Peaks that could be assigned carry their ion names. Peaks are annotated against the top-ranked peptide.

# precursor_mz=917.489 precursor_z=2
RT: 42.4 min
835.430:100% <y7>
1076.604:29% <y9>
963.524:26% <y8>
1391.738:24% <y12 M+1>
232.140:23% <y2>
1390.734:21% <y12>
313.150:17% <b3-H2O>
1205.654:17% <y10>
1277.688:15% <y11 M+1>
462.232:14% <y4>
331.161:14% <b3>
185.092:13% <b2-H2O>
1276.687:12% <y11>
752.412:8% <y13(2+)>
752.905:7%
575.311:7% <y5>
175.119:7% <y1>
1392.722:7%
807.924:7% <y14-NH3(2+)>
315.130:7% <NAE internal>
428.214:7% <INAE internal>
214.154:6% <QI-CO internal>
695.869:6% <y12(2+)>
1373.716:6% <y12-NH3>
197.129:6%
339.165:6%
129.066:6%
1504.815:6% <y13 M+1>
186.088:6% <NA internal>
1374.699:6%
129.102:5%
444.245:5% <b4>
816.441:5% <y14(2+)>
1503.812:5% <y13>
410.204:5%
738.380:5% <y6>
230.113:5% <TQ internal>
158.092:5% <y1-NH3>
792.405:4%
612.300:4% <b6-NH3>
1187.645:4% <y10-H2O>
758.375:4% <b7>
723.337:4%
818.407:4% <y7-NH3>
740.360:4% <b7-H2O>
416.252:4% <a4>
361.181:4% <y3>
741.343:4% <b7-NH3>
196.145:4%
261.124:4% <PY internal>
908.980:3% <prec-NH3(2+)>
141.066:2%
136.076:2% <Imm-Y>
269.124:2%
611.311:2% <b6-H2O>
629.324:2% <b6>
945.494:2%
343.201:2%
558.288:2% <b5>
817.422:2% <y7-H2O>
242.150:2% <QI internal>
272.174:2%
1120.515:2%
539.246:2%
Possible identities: {"TTQINAELKPYITEGR": "very high"}
Modifications: none
Monoisotopic mass: 1832.9632 Da
Bond coverage: 14 of 15
Source protein: Oxidoreductase NAD-binding domain-containing protein 1 (OXNAD1, Q96HP4)
Residues: 249-264
Neutral mass: 1832.963 Da
Order taken from the database: none

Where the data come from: Sample from Homo sapiens. Fragmentation mode: HCD.